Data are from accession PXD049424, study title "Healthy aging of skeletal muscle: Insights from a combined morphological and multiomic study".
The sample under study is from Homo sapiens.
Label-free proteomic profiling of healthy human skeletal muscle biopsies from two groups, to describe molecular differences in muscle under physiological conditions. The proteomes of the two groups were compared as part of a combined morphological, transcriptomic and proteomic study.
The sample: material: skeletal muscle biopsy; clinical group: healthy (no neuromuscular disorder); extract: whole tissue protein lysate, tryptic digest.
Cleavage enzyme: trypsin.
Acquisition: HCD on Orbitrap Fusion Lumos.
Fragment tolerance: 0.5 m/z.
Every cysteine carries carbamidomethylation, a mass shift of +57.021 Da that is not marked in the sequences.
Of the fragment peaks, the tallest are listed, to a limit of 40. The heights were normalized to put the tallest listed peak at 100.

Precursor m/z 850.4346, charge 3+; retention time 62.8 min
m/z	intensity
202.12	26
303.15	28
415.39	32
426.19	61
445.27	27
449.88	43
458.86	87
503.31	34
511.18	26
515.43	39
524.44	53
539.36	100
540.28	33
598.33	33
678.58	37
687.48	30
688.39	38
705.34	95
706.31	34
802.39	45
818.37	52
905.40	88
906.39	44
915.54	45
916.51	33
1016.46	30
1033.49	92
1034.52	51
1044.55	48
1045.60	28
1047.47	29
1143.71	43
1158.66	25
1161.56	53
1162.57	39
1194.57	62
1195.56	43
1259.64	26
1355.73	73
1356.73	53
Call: NLAHQHQSMFPTLEIDIEGQLK - probable, 90%
Error: +3.0 ppm
Protein match: Adenylosuccinate synthetase isozyme 1 (ADSS1, Q8N142)
Organism: Homo sapiens
Measured neutral mass: 2548.282 Da
Labelled peaks: 415.39: b7^2; 445.27: y4; 458.86: b8^2; 524.44: b9^2; 678.58: y12^2; 687.48: y6; 705.34: y18^3; 802.39: y7; 818.37: b14^2; 915.54: y8; 1044.55: y9; 1045.60: y9 M+1; 1047.47: b9; 1161.56: y20^2; 1194.57: b10; 1195.56: b10 M+1; 1355.73: y12; 1356.73: y12 M+1